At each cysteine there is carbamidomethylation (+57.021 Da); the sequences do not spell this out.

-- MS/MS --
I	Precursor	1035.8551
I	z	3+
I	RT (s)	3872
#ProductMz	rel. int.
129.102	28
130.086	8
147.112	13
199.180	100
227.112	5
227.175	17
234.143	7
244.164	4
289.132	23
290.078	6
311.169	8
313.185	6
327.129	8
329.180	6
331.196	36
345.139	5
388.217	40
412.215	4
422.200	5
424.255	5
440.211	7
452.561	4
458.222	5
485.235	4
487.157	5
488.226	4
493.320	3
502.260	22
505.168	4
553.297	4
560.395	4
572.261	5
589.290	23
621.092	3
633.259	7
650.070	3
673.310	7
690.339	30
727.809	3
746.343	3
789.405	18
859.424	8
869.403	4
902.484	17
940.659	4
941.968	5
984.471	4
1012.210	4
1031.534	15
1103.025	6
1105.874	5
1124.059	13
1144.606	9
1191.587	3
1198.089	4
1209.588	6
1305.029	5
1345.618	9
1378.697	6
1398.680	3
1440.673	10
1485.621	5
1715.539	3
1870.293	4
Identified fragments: 129.102 -> y1-H2O; 130.086 -> y1-NH3; 147.112 -> y1; 199.180 -> a2; 227.175 -> b2; 234.143 -> y2; 289.132 -> int. CK; 290.078 -> int. EC; 313.185 -> y3-H2O; 329.180 -> int. IGGT; 331.196 -> y3; 345.139 -> int. GGTE; 388.217 -> y4; 424.255 -> b5-H2O; 485.235 -> y5-NH3; 502.260 -> y5; 553.297 -> b6-H2O; 572.261 -> y6-NH3; 589.290 -> y6; 673.310 -> y7-NH3; 690.339 -> y7; 789.405 -> y8; 859.424 -> b8; 902.484 -> y9; 1031.534 -> y10; 1124.059 -> y20++; 1144.606 -> y11
First choice: IIGGTECKPHSRPYMAYLEIVTSNGPSK, confident, 99%
Mods: only the fixed ones
Theoretical neutral mass: 3104.5423 Da
Precursor error: +0.4 ppm
Share of listed intensity explained: 73%
Cleavages seen: 13 of 27
Measured neutral mass: 3104.543 Da
Residues the ladder does not order: G3-K8, P9-Y17

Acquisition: Taxon: Homo sapiens. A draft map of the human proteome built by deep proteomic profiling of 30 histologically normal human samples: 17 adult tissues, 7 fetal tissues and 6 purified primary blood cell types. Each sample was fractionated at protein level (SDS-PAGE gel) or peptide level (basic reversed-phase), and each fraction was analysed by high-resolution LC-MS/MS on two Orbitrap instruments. Sample conditions: clinical group: histologically normal; time: adult; material: rectum; extract: basic reversed-phase peptide fractionation; method: basic reversed-phase fractionation, LTQ Orbitrap Elite; fraction: 06. Fragmentation by HCD.